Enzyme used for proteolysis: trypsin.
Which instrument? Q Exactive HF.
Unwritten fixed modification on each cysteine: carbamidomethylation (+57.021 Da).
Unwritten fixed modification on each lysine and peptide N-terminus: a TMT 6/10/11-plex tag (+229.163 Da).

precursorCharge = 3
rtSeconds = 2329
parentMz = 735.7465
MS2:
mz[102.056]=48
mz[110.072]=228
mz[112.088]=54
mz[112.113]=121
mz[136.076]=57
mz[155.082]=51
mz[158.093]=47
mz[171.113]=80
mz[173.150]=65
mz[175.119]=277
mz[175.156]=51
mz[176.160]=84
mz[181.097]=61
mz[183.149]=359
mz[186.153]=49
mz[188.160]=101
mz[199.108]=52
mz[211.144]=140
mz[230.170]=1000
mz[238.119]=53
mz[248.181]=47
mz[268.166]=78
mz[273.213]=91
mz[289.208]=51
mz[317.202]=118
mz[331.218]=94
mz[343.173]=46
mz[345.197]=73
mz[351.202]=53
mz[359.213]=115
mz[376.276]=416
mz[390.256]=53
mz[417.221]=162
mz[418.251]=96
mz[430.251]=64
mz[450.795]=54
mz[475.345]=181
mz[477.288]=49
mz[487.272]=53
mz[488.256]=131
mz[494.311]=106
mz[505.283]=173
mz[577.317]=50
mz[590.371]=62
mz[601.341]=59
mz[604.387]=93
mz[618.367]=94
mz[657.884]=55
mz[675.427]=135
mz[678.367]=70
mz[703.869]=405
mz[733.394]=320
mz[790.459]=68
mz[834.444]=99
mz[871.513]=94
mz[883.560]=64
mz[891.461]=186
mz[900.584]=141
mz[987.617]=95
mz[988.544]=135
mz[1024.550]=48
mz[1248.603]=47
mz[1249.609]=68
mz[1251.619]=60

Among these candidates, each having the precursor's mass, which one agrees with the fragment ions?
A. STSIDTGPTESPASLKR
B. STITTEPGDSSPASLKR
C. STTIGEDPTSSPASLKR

Choice A (STSIDTGPTESPASLKR).

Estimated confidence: 99%
Fragment assignments: 175.12 -> y1 | 900.58 -> y6 | 450.80 -> y6^2 | 987.62 -> y7 | 494.31 -> y7^2 | 657.88 -> y10^2 | 317.20 -> b1 | 418.25 -> b2 | 505.28 -> b3 | 618.37 -> b4 | 733.39 -> b5 | 834.44 -> b6 | 891.46 -> b7 | 158.09 -> y1-NH3 | 883.56 -> y6-NH3 | 487.27 -> b3-H2O | 289.21 -> a1 | 390.26 -> a2 | 477.29 -> a3 | 590.37 -> a4 | 102.06 -> immonium E | 112.09 -> immonium R-NH3 | 230.17 -> whole tag